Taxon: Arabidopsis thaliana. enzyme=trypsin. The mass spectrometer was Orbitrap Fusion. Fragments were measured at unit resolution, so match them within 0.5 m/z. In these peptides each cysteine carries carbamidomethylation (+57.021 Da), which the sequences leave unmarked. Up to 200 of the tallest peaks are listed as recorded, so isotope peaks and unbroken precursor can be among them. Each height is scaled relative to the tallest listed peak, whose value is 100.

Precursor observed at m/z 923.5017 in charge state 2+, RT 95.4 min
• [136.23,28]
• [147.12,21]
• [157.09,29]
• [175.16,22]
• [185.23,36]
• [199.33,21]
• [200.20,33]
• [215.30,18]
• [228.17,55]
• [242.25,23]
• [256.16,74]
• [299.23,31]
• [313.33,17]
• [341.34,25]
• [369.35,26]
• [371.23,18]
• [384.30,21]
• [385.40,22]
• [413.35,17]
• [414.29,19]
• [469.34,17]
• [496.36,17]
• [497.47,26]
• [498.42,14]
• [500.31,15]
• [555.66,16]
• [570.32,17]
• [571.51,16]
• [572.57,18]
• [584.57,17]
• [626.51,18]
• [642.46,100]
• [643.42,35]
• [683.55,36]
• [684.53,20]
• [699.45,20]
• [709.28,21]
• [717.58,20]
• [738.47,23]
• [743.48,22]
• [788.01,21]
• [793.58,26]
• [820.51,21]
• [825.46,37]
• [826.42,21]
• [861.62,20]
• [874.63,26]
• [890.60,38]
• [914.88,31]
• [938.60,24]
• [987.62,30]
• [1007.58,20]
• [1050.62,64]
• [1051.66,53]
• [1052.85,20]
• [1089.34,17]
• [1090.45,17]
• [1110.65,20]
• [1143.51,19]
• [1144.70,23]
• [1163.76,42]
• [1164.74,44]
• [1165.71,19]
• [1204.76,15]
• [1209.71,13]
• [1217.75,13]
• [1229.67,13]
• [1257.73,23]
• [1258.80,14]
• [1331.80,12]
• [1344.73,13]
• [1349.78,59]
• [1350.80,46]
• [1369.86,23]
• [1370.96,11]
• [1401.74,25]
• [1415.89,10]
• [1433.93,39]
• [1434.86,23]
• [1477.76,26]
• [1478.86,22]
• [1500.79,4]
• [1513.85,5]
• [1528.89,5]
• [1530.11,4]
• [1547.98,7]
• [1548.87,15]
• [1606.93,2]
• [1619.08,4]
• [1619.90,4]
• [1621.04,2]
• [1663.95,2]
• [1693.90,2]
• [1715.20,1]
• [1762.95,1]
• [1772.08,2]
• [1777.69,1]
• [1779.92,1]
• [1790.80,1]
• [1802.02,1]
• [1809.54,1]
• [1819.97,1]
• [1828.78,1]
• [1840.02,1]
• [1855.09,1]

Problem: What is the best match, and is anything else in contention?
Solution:
  AIAIQWLCFTPPSTIK (prob. 0.99)

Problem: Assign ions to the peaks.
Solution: y6+ = 642.46 | b3+ = 256.16 | y9+ = 1050.62 | y11+ = 1349.78 | a3+ = 228.17 | y9+ isotope = 1051.66 | y11+ isotope = 1350.80 | y10+ = 1163.76 | y8+ = 890.60 | b6+ = 683.55 | b2+ = 185.23 | y6+ isotope = 643.42 | prec-H2O++ = 914.88 | a2+ = 157.09 | b4+ = 369.35 | y12+ = 1477.76 | b5+ = 497.47 | a4+ = 341.34 | b8-H2O+ = 938.60 | y2-H2O+ = 242.25 | y12+ isotope = 1478.86 | y7+ = 743.48 | y1+ = 147.12 | b6+ isotope = 684.53 | a5+ = 469.34 | b10+ = 1204.76 | y11-H2O+ = 1331.80

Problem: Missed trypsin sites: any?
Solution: No, none.

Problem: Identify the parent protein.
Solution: Nuclear pore complex protein NUP107 (NUP107, Q8L748), residues 707 to 722 (other genes whose proteins hold it: 2).